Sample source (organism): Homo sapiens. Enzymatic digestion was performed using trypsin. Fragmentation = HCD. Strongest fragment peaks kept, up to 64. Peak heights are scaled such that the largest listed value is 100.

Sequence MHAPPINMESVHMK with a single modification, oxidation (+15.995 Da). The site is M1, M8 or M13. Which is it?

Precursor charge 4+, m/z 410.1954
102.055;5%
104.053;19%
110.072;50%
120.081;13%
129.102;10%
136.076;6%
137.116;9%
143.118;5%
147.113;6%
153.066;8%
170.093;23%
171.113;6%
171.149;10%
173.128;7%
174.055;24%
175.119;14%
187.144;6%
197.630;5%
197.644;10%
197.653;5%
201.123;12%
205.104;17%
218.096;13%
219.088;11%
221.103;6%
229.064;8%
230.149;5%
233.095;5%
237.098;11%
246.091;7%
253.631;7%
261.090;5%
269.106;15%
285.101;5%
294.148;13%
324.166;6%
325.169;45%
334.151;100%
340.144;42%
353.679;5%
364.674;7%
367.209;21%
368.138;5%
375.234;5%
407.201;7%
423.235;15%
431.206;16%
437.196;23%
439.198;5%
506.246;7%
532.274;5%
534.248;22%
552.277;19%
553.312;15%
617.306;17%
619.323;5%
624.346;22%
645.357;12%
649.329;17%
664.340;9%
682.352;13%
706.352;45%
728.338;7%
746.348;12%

The site that agrees with y2 at 294.148, y3 at 431.206 and y5 at 617.306 is M13 and not M8. b3 at 340.144, b4 at 437.196 and b5 at 534.248 can be matched with the modification on M13, but not with it on M1. The modified residue is M13: MHAPPINMESVHM[Oxidation]K.

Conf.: 0.99
Ions assigned:
y1	147.113
y2	294.148
y3	431.206
y5	617.306
y6	746.348
y7 2+	439.198
b2	269.106
b3	340.144
b4	437.196
b5	534.248
b6 2+	324.166
y1-H2O	129.102
y2-CH4SO	230.149
y3-CH4SO	367.209
y5-CH4SO	553.312
y6-CH4SO	682.352
y6-H2O	728.338
y6-H2O 2+	364.674
y7-CH4SO 2+	407.201
E immonium	102.055
M immonium	104.053
H immonium	110.072